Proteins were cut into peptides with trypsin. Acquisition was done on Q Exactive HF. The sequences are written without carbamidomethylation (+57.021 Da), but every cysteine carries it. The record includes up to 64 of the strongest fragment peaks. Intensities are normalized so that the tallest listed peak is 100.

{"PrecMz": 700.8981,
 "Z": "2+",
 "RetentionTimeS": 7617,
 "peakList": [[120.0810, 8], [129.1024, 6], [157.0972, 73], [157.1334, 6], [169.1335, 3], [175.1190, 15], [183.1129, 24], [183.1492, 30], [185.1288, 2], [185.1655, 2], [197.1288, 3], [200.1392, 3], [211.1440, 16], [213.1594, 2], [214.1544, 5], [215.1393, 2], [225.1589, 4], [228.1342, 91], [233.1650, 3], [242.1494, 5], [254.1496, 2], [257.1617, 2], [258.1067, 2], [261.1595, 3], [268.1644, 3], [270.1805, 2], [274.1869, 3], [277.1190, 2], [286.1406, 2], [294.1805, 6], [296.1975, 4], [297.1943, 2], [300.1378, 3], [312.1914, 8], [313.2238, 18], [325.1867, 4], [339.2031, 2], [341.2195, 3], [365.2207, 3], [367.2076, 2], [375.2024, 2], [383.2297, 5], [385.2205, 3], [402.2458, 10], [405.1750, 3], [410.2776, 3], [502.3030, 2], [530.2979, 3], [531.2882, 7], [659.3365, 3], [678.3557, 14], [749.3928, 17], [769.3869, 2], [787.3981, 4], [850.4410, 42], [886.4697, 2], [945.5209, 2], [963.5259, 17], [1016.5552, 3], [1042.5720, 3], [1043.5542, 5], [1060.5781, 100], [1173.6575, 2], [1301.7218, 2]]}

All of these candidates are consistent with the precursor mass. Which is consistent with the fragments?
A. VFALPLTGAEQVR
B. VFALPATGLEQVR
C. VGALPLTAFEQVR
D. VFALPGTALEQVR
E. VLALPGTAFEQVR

Choice C, VGALPLTAFEQVR. Counting the matched b and y ions gives 6 for A, 5 for B, 15 for C, 5 for D and 10 for E.

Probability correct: 0.99
Interpreted peaks: {"120.08": "F immonium", "129.10": "a2+", "157.10": "b2+", "157.13": "AL-CO internal", "175.12": "y1+", "183.15": "LP-CO internal", "185.13": "AL internal", "197.13": "LT-H2O internal", "200.14": "a3+", "211.14": "LP internal", "215.14": "LT internal", "228.13": "b3+", "242.15": "GAL internal", "257.16": "y2-NH3+", "258.11": "EQ internal", "274.19": "y2+", "277.12": "FE internal", "294.18": "PLT-H2O internal", "312.19": "PLT internal", "313.22": "a4+", "339.20": "GALP internal", "341.22": "b4+", "375.20": "y6++", "383.23": "PLTA internal", "385.22": "y3-NH3+", "402.25": "y3+", "405.18": "FEQ internal", "530.30": "PLTAF internal", "531.29": "y4+", "659.34": "PLTAFE internal", "678.36": "y5+", "749.39": "y6+", "850.44": "y7+", "945.52": "y8-H2O+", "963.53": "y8+", "1042.57": "y9-H2O+", "1043.55": "y9-NH3+", "1060.58": "y9+", "1173.66": "y10+", "1301.72": "y12+"}